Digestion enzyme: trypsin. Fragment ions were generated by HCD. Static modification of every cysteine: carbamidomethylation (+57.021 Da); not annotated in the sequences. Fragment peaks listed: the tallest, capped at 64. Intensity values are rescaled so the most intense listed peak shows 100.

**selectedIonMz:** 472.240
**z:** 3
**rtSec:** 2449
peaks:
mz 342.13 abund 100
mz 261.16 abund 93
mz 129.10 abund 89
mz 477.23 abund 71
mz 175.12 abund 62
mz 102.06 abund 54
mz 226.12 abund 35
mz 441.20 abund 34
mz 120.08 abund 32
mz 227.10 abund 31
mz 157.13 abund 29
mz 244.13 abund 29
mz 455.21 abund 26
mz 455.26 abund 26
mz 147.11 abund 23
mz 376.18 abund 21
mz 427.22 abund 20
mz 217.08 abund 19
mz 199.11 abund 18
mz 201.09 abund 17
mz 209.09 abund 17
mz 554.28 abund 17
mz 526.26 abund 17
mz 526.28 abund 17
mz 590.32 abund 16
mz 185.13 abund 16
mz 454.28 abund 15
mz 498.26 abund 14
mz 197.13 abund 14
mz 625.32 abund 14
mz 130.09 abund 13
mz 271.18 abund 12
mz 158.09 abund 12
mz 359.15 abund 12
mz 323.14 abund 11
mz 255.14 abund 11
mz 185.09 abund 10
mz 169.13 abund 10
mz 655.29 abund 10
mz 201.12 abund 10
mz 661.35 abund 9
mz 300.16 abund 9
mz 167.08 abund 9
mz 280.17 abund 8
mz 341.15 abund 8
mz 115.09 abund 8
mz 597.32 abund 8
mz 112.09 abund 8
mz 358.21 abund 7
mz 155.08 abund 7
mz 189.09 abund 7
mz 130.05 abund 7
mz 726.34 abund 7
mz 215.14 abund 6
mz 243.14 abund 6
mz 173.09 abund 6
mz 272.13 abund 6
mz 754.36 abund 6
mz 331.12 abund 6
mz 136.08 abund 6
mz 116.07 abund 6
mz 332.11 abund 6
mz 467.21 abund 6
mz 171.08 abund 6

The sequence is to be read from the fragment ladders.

Converting the precursor at m/z 472.240 (3+) to neutral mass gives 1413.698 Da.

Start at 19.018 (water plus a proton) and follow the y series from the C-terminus:
y1 147.11: +128.09 = K
y2 261.16: +114.05 = N
y3 376.18: +115.02 = D
y4 477.23: +101.05 = T
y5 590.32: +113.09 = L/I
y6 661.35: +71.03 = A
What is left from the last y ion to MH+: 753.36 = a stretch of undetermined residues

b ions read from the N-terminal end; the starting point is a proton (1.007):
b2 197.13: +196.12 = a gap, perhaps P + V
b4 441.20: +244.07 = a gap, perhaps D + E, or M(+15.99) + P
b5 554.28: +113.08 = L/I
b6 625.32: +71.04 = A
b7 754.36: +129.04 = E

Result: {196.12}{244.07}LAEALTDNK, incomplete where a mass is shown. L stands for leucine or isoleucine, which have the same mass.

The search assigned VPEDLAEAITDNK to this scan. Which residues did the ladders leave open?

196.12: VP, 196.121 by calculation
244.07: ED, 244.070 by calculation
The whole peptide comes to 1413.699 Da, against 1413.698 measured.

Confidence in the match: confident
Assignments: 147.11 y1+ | 261.16 y2+ | 376.18 y3+ | 477.23 y4+ | 590.32 y5+ | 661.35 y6+ | 197.13 b2+ | 441.20 b4+ | 554.28 b5+ | 625.32 b6+ | 754.36 b7+ | 129.10 y1-H2O+ | 130.09 y1-NH3+ | 243.14 y2-H2O+ | 244.13 y2-NH3+ | 359.15 y3-NH3+ | 169.13 a2+ | 597.32 a6+ | 300.16 internal DLA | 331.12 internal TDN | 342.13 internal PED | 455.21 internal PEDL | 655.29 internal PEDLAE | 102.06 immonium E